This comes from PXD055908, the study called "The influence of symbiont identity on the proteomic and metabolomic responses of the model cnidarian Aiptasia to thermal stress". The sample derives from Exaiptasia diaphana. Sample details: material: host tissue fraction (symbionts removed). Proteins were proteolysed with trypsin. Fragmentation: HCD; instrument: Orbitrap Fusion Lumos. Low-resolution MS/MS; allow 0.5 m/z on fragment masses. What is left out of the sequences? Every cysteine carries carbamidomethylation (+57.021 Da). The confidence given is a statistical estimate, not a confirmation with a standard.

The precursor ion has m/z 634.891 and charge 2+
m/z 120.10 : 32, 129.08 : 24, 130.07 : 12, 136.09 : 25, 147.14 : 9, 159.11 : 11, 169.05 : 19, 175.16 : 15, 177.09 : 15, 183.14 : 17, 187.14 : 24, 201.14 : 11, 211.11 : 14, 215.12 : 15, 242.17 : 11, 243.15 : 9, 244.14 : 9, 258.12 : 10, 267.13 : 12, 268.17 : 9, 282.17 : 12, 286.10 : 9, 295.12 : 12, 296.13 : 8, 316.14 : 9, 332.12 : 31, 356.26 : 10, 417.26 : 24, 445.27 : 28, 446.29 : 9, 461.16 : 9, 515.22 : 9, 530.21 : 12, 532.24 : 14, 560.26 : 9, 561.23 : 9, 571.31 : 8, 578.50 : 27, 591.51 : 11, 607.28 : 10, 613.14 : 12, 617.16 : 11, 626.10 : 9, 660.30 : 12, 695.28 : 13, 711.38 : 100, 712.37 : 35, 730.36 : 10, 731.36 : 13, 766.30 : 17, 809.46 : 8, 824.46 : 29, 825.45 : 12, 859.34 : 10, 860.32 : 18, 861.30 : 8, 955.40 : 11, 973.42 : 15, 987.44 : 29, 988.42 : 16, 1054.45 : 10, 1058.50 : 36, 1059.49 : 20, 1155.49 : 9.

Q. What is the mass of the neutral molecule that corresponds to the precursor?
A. It comes to 1267.767 Da, via (m/z − 1.00728) × 2.

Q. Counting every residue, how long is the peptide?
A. Length: 11 residues.

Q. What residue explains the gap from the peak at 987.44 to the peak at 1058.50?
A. Between the peaks lies a gap of 71.06, matching alanine (A), for which the residue mass is 71.04.

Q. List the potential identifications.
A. LPAYLPVQLVR
How sure: 0.99
Lower-ranked matches: -

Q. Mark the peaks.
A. y6 = 711.38; y9 = 1058.50; y6 iso1 = 712.37; y8 = 987.44; y7 = 824.46; b4 = 445.27; y10^2 = 578.50; imm Y = 136.09; a4 = 417.26; y9 iso1 = 1059.49; a2 = 183.14; y8 iso1 = 988.42; y1 = 175.16; b2 = 211.11; y7 iso1 = 825.45; b3 = 282.17; y6^2 = 356.26; precursor-18^2 = 626.10; b4 iso1 = 446.29; y10 = 1155.49; y4 = 515.22

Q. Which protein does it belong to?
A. Ubiquitin carboxyl-terminal hydrolase (A0A913XF12), residues 318 to 328.

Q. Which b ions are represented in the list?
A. b2, b3 and b4.

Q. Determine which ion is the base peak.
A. mz=711.38; ion=y6; description=the last 6 residues (PVQLVR), charge 1+

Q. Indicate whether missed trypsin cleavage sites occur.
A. The peptide contains none.